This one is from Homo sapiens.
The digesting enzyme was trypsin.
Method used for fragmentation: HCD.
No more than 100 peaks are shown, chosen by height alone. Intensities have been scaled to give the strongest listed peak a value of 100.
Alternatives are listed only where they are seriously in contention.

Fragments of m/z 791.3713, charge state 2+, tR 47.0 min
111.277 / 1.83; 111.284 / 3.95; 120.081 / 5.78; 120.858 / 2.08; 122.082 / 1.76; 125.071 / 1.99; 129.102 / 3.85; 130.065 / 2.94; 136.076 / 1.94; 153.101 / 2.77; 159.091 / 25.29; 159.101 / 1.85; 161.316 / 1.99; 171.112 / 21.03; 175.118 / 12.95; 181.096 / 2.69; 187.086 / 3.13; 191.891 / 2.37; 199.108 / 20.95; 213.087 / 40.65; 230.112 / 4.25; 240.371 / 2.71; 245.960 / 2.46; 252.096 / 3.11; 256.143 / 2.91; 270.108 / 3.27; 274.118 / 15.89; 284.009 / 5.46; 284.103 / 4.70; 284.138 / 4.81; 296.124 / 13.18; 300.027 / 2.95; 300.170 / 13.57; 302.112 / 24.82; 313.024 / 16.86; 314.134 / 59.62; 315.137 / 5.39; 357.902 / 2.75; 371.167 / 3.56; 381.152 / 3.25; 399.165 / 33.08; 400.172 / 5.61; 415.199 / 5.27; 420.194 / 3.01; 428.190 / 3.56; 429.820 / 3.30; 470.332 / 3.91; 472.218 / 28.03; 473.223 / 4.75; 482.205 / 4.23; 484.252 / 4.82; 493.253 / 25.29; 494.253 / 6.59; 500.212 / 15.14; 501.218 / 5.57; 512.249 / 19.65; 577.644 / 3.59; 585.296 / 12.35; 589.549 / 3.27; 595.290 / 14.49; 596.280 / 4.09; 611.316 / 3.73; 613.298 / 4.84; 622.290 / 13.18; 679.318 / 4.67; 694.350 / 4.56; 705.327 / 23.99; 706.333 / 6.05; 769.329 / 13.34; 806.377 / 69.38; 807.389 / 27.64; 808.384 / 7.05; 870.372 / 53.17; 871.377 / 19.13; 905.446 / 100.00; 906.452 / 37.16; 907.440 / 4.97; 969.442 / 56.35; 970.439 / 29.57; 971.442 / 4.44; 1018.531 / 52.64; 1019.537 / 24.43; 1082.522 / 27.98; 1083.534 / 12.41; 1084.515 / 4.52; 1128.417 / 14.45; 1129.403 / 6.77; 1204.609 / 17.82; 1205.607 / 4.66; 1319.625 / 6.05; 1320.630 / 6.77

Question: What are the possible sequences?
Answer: TPDWLVTM[Oxidation]ENGFR [99%]

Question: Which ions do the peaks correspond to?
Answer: imm(F) = 120.081; imm(W) = 159.091; a2 = 171.112; y1 = 175.118; b2-18 = 181.096; b2 = 199.108; b3-18 = 296.124; b3 = 314.134; b3 iso1 = 315.137; int. PDW = 399.165; int. PDW iso1 = 400.172; a4 = 472.218; a4 iso1 = 473.223; b4-18 = 482.205; y4 = 493.253; y4 iso1 = 494.253; b4 = 500.212; b4 iso1 = 501.218; int. PDWL = 512.249; b5-18 = 595.290; int. PDWLV = 611.316; b5 = 613.298; y5 = 622.290; b6-18 = 694.350; y6-64 = 705.327; y6-64 iso1 = 706.333; y6 = 769.329; y7-64 = 806.377; y7 = 870.372; y7 iso1 = 871.377; y8-64 = 905.446; y8-64 iso1 = 906.452; y8 = 969.442; y8 iso1 = 970.439; y8 iso2 = 971.442; y9-64 = 1018.531; y9-64 iso1 = 1019.537; y9 = 1082.522; y9 iso1 = 1083.534; y10-64 = 1204.609; y10-64 iso1 = 1205.607; y11-64 = 1319.625; y11-64 iso1 = 1320.630

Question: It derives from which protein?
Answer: Protein FAM170A (FAM170A, A1A519), residues 217 to 229.

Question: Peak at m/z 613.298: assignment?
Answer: m/z 613.298 = b5; the first 5 residues (TPDWL), charge 1+.